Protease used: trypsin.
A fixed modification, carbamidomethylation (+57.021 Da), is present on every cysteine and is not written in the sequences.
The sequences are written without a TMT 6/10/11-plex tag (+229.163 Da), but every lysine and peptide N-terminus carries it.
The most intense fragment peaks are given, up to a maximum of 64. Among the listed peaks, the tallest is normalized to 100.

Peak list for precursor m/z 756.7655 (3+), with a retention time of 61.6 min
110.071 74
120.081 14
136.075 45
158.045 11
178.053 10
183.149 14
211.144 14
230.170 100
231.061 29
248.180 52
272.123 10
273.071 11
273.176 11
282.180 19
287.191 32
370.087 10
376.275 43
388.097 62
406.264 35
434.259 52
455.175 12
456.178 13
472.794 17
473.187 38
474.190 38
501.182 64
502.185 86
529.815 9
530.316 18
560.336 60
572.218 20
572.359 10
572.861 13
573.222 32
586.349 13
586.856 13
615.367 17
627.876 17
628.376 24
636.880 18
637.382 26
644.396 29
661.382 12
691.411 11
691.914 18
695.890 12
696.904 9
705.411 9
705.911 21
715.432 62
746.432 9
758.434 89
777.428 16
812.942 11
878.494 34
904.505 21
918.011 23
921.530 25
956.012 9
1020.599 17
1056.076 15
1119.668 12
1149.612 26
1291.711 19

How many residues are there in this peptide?
Its length is 18 residues.

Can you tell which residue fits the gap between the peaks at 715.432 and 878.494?
The difference is 163.062, which corresponds to tyrosine (Y), residue mass 163.063.

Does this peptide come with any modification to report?
Modifications to report: none.

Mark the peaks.
- 376.275: y(1)
- 921.530: y(7)
- 1020.599: y(8)
- 1119.668: y(9)
- 560.336: y(9)++
- 1291.711: y(11)
- 695.890: y(12)++
- 777.428: y(13)++
- 812.942: y(14)++
- 918.011: y(16)++
- 287.191: b(1)
- 434.259: b(2)
- 644.396: b(4)
- 715.432: b(5)
- 878.494: b(6)
- 1149.612: b(9)
- 746.432: y(5)-NH3
- 904.505: y(7)-NH3
- 406.264: a(2)
- 272.123: internal VGD
- 282.180: internal PLA
- 120.081: imm. F
- 136.075: imm. Y
- 230.170: whole tag

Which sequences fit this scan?
GFPLAYVGDVVGTGSSRK (very strong, 99%)

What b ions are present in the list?
b1, b2, b4, b5, b6 and b9.

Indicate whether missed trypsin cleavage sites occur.
After R17; 1 in total.

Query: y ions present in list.
y1, y7, y8, y9, y11, y12, y13, y14 and y16.